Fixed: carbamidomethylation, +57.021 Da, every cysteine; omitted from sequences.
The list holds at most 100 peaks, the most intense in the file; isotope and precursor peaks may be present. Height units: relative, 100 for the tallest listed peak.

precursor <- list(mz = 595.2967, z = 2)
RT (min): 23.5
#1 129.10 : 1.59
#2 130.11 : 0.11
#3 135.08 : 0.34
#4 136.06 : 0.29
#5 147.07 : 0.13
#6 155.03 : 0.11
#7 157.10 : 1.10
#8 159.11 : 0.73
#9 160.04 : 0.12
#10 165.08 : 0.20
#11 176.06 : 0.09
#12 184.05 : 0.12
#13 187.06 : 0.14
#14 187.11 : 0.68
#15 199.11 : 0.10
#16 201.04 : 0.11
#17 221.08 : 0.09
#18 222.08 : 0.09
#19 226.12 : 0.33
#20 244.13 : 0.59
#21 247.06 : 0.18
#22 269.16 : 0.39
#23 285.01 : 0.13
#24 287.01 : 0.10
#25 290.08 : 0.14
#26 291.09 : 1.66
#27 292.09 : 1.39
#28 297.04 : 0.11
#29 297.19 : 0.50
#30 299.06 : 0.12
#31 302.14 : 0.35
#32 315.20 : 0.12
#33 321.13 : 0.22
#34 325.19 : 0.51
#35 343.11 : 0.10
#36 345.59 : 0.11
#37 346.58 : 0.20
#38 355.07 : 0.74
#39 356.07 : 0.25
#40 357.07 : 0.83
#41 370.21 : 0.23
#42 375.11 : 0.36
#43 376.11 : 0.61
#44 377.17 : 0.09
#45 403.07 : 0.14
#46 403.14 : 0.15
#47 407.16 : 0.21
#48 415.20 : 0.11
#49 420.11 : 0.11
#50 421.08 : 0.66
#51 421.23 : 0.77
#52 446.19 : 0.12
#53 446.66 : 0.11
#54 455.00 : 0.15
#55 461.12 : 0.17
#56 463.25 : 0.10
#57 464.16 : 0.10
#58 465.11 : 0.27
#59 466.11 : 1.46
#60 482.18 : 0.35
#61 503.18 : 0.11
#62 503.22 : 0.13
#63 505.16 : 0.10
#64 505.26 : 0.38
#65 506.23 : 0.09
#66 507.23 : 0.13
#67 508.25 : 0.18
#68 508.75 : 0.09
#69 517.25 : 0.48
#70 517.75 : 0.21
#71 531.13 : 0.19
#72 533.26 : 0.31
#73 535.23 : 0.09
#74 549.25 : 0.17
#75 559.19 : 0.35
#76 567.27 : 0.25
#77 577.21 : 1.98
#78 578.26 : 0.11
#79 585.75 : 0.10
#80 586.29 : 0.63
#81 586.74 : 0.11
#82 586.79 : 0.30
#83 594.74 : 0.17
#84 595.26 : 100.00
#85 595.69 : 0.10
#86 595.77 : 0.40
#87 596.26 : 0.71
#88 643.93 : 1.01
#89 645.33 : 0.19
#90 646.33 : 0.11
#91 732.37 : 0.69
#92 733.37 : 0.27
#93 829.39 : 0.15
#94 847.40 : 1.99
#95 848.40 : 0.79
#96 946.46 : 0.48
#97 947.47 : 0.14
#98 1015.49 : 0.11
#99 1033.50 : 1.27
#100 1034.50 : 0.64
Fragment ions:
  847.40 y7
  129.10 a2
  1033.50 y9
  157.10 b2
  848.40 y7 13C
  732.37 y6
  1034.50 y9 13C
  586.29 parent-H2O^2+
  244.13 b3
  325.19 b4-H2O
  946.46 y8
  517.25 y9^2+
  269.16 y2
  302.14 int(SVD)
  226.12 b3-H2O
  586.79 parent-H2O^2+ 13C
  733.37 y6 13C
  370.21 y3
  517.75 y9^2+ 13C
  645.33 y5
  508.25 y9-H2O^2+
  829.39 y7-H2O
  947.47 y8 13C
  1015.49 y9-H2O
  130.11 a2 13C
  415.20 y7-H2O^2+
  646.33 y5 13C
  508.75 y9-H2O^2+ 13C
Candidate: GVSVDSQFTHL (confident)
PTMs: none; Precursor mass error: +1.1 ppm; Intensity explained: 10%; Bond coverage: 7 of 10; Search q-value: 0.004; Observed mass: 1188.579 Da

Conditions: The material is from Homo sapiens. Recorded for this sample: strain: A375; material: melanoma cells; extract: MHC class I immunopeptides (mild acid elution); method: Orbitrap Astral, data dependent acquisition. Data were acquired on peptides that had not been treated with a protease. For these spectra the fragmentation method was HCD.